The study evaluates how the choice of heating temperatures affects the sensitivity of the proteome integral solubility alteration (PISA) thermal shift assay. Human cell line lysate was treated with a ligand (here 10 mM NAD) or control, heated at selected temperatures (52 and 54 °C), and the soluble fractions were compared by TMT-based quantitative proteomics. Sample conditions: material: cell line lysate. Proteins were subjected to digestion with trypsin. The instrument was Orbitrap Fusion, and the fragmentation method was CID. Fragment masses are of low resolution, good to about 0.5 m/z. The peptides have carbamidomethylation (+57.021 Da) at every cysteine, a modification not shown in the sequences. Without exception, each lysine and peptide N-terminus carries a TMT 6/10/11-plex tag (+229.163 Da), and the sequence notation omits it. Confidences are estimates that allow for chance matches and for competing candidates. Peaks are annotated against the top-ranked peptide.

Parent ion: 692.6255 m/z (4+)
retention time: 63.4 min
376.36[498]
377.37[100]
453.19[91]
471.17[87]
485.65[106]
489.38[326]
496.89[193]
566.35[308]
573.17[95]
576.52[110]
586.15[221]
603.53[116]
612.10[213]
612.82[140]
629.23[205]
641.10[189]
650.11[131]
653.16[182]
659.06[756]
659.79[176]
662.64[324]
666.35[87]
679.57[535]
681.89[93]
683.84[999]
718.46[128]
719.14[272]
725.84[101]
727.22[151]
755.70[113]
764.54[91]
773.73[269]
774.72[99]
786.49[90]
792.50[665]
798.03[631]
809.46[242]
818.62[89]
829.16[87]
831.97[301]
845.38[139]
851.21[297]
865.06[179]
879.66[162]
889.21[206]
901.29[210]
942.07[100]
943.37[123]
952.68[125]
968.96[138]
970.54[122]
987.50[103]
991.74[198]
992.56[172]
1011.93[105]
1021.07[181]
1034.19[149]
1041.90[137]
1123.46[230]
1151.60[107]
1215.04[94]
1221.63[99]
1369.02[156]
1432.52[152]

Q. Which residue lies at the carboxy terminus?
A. Lysine, symbol K.

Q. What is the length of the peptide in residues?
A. It has 20 residues.

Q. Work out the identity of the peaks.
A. 376.36 -> y1 | 377.37 -> y1 M+1 | 489.38 -> y2 | 603.53 -> y3 | 659.06 -> y10^2 | 662.64 -> b9^2 | 718.46 -> b4 | 773.73 -> y12^2 | 809.46 -> y13^2 | 889.21 -> y14^2 | 952.68 -> b14^2 | 968.96 -> y15^2 | 991.74 -> b6 | 1151.60 -> b7

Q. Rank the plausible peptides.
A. LEVFLCCATQPIIESSSNIK
Assignment confidence: very high